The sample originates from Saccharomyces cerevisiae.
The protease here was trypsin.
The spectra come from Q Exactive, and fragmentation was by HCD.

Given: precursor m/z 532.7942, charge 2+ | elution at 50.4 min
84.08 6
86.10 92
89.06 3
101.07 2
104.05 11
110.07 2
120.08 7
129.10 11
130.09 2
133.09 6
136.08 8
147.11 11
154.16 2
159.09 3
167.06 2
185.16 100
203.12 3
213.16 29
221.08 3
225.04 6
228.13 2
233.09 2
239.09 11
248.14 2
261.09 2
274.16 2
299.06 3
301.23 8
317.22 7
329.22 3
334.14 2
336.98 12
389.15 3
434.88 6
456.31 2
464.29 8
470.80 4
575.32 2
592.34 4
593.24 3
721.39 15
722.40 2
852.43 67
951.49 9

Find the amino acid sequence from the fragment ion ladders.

Precursor m/z 532.7942 at 2+ works out to 1063.574 Da neutral mass.

Reading the y ions from the C-terminus, with water plus a proton (19.018) as the start:
y1 147.11: +128.09 = K
y3 317.22: +170.11 = possibly A + V, or G + L/I (order not shown)
y4 464.29: +147.07 = F
y5 592.34: +128.05 = Q
y6 721.39: +129.05 = E
y7 852.43: +131.04 = M
y8 951.49: +99.06 = V
The whole peptide (MH+) lies 113.09 above the last y ion, matching L/I

So far the sequence reads LVMEQF[170.11 Da]K, with masses in place of the unread parts. Each L may be isoleucine.

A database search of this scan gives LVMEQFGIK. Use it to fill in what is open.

- GI: calculated 170.106, observed 170.11
The peptide's calculated mass is 1063.574 Da.

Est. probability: 99%
Fragment annotation: y1 at 147.11 | y3 at 317.22 | y4 at 464.29 | y5 at 592.34 | y6 at 721.39 | y7 at 852.43 | y8 at 951.49 | b2 at 213.16 | y1-H2O at 129.10 | y1-NH3 at 130.09 | y5-NH3 at 575.32 | a2 at 185.16 | internal ME-CO at 233.09 | internal ME at 261.09 | internal MEQ at 389.15 | imm(K-NH3) at 84.08 | imm(L/I) at 86.10 | imm(Q) at 101.07 | imm(M) at 104.05 | imm(F) at 120.08